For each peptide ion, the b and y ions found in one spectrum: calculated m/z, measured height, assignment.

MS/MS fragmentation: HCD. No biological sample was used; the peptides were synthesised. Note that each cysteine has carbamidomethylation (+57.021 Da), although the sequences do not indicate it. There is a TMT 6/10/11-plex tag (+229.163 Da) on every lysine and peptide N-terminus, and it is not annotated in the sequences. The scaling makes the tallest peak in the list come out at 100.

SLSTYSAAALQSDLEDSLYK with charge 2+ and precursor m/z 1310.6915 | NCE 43
mz = 317.202; int = 100; ion = b1
mz = 376.276; int = 90; ion = y1
mz = 430.286; int = 63; ion = b2
mz = 517.318; int = 87; ion = b3
mz = 539.339; int = 78; ion = y2
mz = 618.366; int = 79; ion = b4
mz = 652.423; int = 18; ion = y3
mz = 739.455; int = 55; ion = y4
mz = 781.429; int = 49; ion = b5
mz = 854.482; int = 21; ion = y5
mz = 868.461; int = 74; ion = b6
mz = 939.498; int = 58; ion = b7
mz = 983.525; int = 9; ion = y6
mz = 1010.536; int = 70; ion = b8
mz = 1081.573; int = 42; ion = b9
mz = 1096.609; int = 11; ion = y7
mz = 1194.657; int = 6; ion = b10
mz = 1298.668; int = 13; ion = y9

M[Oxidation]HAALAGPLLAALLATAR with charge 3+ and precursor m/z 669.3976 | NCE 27
mz = 293.154; int = 9; ion = b3²⁺
mz = 328.673; int = 35; ion = b4²⁺
mz = 347.204; int = 9; ion = y3
mz = 385.215; int = 37; ion = b5²⁺
mz = 418.241; int = 26; ion = y4
mz = 420.734; int = 34; ion = b6²⁺
mz = 449.244; int = 44; ion = b7²⁺
mz = 497.771; int = 18; ion = b8²⁺
mz = 531.325; int = 24; ion = y5
mz = 554.313; int = 100; ion = b9²⁺
mz = 555.356; int = 25; ion = y11²⁺
mz = 610.855; int = 48; ion = b10²⁺
mz = 644.409; int = 39; ion = y6
mz = 646.373; int = 56; ion = b11²⁺
mz = 681.892; int = 41; ion = b12²⁺
mz = 715.446; int = 40; ion = y7
mz = 738.434; int = 17; ion = b13²⁺
mz = 769.423; int = 8; ion = b5
mz = 786.483; int = 81; ion = y8
mz = 840.460; int = 28; ion = b6
mz = 897.481; int = 35; ion = b7
mz = 899.567; int = 30; ion = y9
mz = 1109.704; int = 14; ion = y11
mz = 1166.726; int = 12; ion = y12

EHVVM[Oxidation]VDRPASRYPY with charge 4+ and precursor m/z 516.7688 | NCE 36
mz = 248.639; int = 26; ion = b2²⁺
mz = 279.134; int = 13; ion = y2
mz = 298.174; int = 14; ion = b3²⁺
mz = 347.708; int = 4; ion = b4²⁺
mz = 359.213; int = 23; ion = b1
mz = 421.226; int = 3; ion = b5²⁺
mz = 427.214; int = 2; ion = y7²⁺
mz = 442.197; int = 2; ion = y3
mz = 490.578; int = 1; ion = y12³⁺
mz = 496.272; int = 100; ion = b2
mz = 505.264; int = 18; ion = y8²⁺
mz = 562.778; int = 4; ion = y9²⁺
mz = 595.340; int = 13; ion = b3
mz = 612.312; int = 13; ion = y10²⁺
mz = 685.330; int = 2; ion = y5
mz = 685.830; int = 15; ion = y11²⁺
mz = 690.369; int = 1; ion = b10²⁺
mz = 694.409; int = 2; ion = b4
mz = 735.364; int = 10; ion = y12²⁺
mz = 853.420; int = 7; ion = y7

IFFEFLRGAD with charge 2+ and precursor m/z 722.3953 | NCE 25
mz = 205.082; int = 4; ion = y2
mz = 262.103; int = 4; ion = y3
mz = 343.254; int = 81; ion = b1
mz = 418.204; int = 7; ion = y4
mz = 490.323; int = 20; ion = b2
mz = 591.847; int = 89; ion = b7²⁺
mz = 620.358; int = 8; ion = b8²⁺
mz = 637.391; int = 9; ion = b3
mz = 655.877; int = 100; ion = b9²⁺
mz = 678.357; int = 44; ion = y6
mz = 766.434; int = 45; ion = b4
mz = 807.400; int = 10; ion = y7
mz = 913.502; int = 12; ion = b5
mz = 954.468; int = 13; ion = y8
mz = 1026.586; int = 8; ion = b6
mz = 1101.536; int = 42; ion = y9